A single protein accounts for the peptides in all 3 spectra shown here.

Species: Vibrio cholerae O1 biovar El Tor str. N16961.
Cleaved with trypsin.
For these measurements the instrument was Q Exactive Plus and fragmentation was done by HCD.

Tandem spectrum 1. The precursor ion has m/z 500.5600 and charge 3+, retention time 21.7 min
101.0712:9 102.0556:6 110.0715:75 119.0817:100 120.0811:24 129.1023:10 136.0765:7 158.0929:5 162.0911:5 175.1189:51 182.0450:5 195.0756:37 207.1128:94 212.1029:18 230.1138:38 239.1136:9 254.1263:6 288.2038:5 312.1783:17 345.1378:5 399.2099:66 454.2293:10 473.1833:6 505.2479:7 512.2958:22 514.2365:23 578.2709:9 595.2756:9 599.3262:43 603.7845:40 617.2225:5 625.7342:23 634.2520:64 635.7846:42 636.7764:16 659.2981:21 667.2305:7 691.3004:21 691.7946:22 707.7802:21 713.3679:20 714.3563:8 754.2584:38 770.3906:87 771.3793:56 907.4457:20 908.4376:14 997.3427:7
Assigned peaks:
175.1189 y1
312.1783 y2
399.2099 y3
512.2958 y4
599.3262 y5
713.3679 y6
770.3906 y7
907.4457 y8
454.2293 y8^2
578.2709 y10^2
635.7846 y11^2
230.1138 b2
345.1378 b3
158.0929 y1-NH3
603.7845 y11-CH4SO^2
691.3004 y12-NH3^2
212.1029 b2-H2O
239.1136 int TH
101.0712 Q immonium
110.0715 H immonium
Peptide matches: {"TQDM(ox)THGNSLSHR": "99%"}

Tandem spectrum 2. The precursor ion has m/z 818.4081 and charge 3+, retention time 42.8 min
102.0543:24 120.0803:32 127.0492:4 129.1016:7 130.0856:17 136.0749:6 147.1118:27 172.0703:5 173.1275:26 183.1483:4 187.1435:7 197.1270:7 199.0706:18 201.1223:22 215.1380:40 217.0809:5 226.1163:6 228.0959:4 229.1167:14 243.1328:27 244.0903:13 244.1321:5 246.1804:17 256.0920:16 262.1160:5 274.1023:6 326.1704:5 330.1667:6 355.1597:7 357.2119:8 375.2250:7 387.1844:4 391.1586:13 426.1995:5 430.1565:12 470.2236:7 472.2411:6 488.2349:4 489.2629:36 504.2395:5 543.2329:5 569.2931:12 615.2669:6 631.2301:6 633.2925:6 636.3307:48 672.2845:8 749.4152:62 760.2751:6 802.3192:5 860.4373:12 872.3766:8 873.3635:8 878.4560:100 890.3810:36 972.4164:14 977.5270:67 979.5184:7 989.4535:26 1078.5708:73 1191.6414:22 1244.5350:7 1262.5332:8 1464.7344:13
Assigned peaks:
147.1118 y1
246.1804 y2
375.2250 y3
489.2629 y4
636.3307 y5
749.4152 y6
878.4560 y7
977.5270 y8
1078.5708 y9
1191.6414 y10
1464.7344 y13
243.1328 b2
543.2329 b5
672.2845 b6
890.3810 b8
989.4535 b9
1262.5332 b12
129.1016 y1-H2O
130.0856 y1-NH3
357.2119 y3-H2O
472.2411 y4-NH3
860.4373 y7-H2O
802.3192 b7-NH3
872.3766 b8-H2O
873.3635 b8-NH3
972.4164 b9-NH3
1244.5350 b12-H2O
215.1380 a2
172.0703 int NG
173.1275 int TV-CO
199.0706 int SE-H2O
201.1223 int TV
217.0809 int SE
229.1167 int VE
244.0903 int EN
256.0920 int GSE-H2O
262.1160 int FN
274.1023 int GSE
330.1667 int SEL
387.1844 int GSEL
391.1586 int FNE
430.1565 int ENGE
504.2395 int ELFN
102.0543 E immonium
120.0803 F immonium
Peptide matches: {"LENGEEFAVGSELTVELFNEVK": "99%"}

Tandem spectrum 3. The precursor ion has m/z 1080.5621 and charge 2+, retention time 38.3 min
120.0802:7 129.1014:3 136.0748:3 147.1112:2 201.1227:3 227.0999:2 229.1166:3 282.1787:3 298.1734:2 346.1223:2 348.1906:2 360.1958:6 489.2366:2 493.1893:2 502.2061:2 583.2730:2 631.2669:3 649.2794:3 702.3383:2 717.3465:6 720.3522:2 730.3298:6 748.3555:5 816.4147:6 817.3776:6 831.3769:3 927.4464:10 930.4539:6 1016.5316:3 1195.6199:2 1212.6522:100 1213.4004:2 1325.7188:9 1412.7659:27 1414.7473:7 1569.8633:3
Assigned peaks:
360.1958 y3
489.2366 y4
717.3465 y6
816.4147 y7
1016.5316 y9
1212.6522 y11
1325.7188 y12
1412.7659 y13
348.1906 b3
649.2794 b6
748.3555 b7
1195.6199 y11-NH3
631.2669 b6-H2O
730.3298 b7-H2O
817.3776 b8-H2O
930.4539 b9-H2O
720.3522 a7
201.1227 int SI
229.1166 int VE
298.1734 int SIP
346.1223 int TED
493.1893 int FTED
120.0802 F immonium
Peptide matches: {"VFTEDGVSIPVTVVEVEANR": "99%"}

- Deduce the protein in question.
  Large ribosomal subunit protein uL3 (rplC, Q9KNY4).

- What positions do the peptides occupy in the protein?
  VFTEDGVSIPVTVVEVEANR (14-33), LENGEEFAVGSELTVELFNEVK (84-105), TQDMTHGNSLSHR (129-141).

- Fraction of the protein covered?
  Of 209 residues, they cover 55 (26%).